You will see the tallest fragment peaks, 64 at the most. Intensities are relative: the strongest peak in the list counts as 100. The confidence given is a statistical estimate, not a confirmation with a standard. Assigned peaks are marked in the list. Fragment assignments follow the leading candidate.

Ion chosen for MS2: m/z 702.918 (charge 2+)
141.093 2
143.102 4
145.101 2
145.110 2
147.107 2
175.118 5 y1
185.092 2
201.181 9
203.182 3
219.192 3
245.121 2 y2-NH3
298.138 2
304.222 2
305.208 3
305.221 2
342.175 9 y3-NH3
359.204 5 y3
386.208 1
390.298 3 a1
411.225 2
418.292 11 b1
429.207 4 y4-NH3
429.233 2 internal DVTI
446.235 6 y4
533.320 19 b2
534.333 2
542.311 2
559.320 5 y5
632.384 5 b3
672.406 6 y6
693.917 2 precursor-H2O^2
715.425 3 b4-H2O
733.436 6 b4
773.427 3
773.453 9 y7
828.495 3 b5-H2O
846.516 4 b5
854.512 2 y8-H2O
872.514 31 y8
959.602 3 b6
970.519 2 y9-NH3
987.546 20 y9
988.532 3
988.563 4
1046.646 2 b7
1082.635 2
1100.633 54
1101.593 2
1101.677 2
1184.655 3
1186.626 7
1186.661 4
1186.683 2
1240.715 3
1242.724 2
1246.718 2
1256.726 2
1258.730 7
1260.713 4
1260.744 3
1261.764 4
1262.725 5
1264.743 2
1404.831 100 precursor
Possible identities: {"(itraq8)-LDVTILSPSR": 0.99}
Molecular formula: C55[13C]7H109N16[15N]O19; Monoisotopic mass: 1403.8291 Da; Intensity explained: 62%; Backbone bonds with an ion: 8 of 9; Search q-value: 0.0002; Organism: Mus musculus; Precursor neutral mass: 1403.821 Da; Order not shown by the fragments: P8-S9

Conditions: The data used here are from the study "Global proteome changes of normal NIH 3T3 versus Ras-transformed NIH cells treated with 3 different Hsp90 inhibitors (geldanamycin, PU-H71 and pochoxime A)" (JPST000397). Organism: Mus musculus. Experimental condition: material: cultured fibroblast cells; time: 24 h treatment; medium: DMEM with 10% fetal bovine serum; mixed in run: normal NIH-3T3 and Ras-transformed NIH-3T3 cells treated with vehicle (DMSO), geldanamycin, PU-H71 or pochoxime A. Proteolysis was carried out with trypsin. Acquired on TripleTOF 5600.